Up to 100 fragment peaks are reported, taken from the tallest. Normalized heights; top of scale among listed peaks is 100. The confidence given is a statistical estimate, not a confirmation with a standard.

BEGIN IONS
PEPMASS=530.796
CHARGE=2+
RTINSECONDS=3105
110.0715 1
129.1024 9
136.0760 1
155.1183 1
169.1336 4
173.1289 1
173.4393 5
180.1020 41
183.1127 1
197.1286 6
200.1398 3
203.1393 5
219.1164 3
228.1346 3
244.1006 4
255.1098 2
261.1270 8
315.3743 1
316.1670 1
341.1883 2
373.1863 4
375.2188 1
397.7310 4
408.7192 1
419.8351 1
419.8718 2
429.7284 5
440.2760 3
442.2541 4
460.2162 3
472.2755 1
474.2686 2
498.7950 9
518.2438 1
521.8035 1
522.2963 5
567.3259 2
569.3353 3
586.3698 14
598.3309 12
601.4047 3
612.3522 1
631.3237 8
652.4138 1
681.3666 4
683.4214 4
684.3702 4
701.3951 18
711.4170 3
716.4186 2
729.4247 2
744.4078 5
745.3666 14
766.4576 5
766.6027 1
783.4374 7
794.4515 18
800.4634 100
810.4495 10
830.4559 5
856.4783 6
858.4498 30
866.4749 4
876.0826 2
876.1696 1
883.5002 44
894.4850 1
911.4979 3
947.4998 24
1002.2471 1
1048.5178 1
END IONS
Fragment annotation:
203.1393 y2 +LA
586.3698 y5 +RIN
701.3951 y6 +D
800.4634 y7 +V
947.4998 y8 +M[Oxidation]
261.1270 b2 +IM[Oxidation]
631.3237 b5 +VDR
316.1670 b5 2+
744.4078 b6 +I
858.4498 b7 +N
429.7284 b7 2+
569.3353 y5-NH3
684.3702 y6-NH3
783.4374 y7-NH3
883.5002 y8-CH4SO
197.1286 b2-CH4SO
567.3259 b5-CH4SO
794.4515 b7-CH4SO
830.4559 a7
498.7950 precursor-CH4SO 2+
200.1398 int IN-CO
228.1346 int IN
518.2438 int M[Oxidation]VDR
Proposed sequence: IM[Oxidation]VDRINLA
ID confidence: 99%
Could also be: n/a
Intensity explained: 63% | Cleavages seen: 7 of 8 | Protein's organism: Homo sapiens | Residues the ladder does not order: L8-A9

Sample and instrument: The sample was taken from Homo sapiens. Measurement was carried out with no protease digestion. The instrument was Orbitrap Fusion.